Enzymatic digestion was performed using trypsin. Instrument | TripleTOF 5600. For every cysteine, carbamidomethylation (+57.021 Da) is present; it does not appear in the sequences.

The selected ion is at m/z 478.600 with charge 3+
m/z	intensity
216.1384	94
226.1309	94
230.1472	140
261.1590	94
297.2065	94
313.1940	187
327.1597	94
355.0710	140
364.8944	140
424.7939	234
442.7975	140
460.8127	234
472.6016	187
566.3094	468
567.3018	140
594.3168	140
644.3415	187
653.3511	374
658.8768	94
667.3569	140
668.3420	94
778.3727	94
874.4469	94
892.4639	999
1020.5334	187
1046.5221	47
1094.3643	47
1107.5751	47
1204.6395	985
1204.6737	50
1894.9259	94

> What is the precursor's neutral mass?
1432.778 Da, the result of (m/z minus 1.00728) times 3.

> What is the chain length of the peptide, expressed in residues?
Peptide length = 14 residues.

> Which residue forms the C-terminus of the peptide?
Lysine (K)

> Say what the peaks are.
y3 = 261.1590, y6 = 566.3094, y7 = 667.3569, y9 = 892.4639, y11 = 1107.5751, y12 = 1204.6395, y13++ = 653.3511, b2 = 230.1472, b13++ = 644.3415, y8-NH3 = 778.3727, y9-H2O = 874.4469, y12-NH3++ = 594.3168, p-H2O+++ = 472.6016

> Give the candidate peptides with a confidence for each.
#1 KTPSKPQTPAHGGK (prob. 0.99)